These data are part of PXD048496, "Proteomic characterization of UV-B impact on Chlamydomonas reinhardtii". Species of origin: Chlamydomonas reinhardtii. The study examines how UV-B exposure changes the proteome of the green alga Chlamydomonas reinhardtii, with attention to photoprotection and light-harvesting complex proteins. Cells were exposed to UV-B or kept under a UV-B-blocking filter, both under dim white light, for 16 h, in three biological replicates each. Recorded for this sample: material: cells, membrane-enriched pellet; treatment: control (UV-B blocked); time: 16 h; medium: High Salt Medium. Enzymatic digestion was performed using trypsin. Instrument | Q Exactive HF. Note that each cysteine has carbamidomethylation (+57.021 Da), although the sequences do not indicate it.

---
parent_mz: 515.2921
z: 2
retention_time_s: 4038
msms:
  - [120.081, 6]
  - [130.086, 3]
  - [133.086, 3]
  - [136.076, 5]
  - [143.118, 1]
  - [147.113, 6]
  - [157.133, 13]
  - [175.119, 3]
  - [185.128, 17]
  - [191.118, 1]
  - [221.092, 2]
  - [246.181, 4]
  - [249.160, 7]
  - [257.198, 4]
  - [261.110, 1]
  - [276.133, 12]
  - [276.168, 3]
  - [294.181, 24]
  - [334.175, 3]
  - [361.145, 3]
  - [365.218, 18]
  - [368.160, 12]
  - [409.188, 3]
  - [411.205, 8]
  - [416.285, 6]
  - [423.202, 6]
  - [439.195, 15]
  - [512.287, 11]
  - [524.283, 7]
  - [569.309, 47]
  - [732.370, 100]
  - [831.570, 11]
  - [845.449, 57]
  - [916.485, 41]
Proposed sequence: IAIYGFAFK (99%)
Chemical formula: C53H76N10O11
Calculated monoisotopic mass: 1028.5695 Da
Matched intensity: 87%
Cleavages seen: 8 of 8
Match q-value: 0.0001
Protein: UDP-glucose 6-dehydrogenase (CHLRE_06g278185v5, A8J914)
Residues: 328-336
Organism: Chlamydomonas reinhardtii
Precursor neutral mass: 1028.570 Da
Annotation:
120.081	imm. F
130.086	y1-NH3
136.076	imm. Y
147.113	y1
157.133	a2
185.128	b2
221.092	int YG
276.133	int GFA
276.168	y2-H2O
294.181	y2
334.175	int IYG
365.218	y3
368.160	int YGF
423.202	int GFAF
439.195	int YGFA
512.287	y4
569.309	y5
732.370	y6
845.449	y7
916.485	y8